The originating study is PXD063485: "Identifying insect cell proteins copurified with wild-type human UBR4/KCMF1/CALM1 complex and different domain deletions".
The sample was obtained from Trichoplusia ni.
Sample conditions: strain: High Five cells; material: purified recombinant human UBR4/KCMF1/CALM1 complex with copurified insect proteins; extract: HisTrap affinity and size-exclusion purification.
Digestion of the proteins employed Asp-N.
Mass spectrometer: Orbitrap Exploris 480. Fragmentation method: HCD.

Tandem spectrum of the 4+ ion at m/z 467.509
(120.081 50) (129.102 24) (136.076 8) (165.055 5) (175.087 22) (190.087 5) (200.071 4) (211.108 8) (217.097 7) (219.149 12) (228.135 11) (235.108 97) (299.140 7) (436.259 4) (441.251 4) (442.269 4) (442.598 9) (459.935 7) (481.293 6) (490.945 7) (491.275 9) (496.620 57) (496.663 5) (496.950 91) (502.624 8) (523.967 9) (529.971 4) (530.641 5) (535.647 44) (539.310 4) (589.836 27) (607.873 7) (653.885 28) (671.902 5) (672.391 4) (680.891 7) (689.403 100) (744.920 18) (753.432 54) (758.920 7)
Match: DFVQAKTVRKNRIEY
P(correct): 90%
Modifications: none
Calculated mass: 1866.0112 Da
Explained intensity: 59%
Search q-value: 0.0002
Source protein: THO complex subunit 7 homolog (LOC113505851, A0A7E5WUH8)
Order taken from the database: D1-F2, V8-Y15
Identified fragments:
ion	m/z
immonium F	120.08
immonium Y	136.08
int(VQ)	228.14
a2	235.11
y10 3+	436.26
y11 3+	459.94
y12 3+	502.62
y13 3+	535.65
y8 2+	539.31
y9 2+	589.84
y10 2+	653.89
y11-NH3 2+	680.89
y11 2+	689.40
y12-NH3 2+	744.92
y12 2+	753.43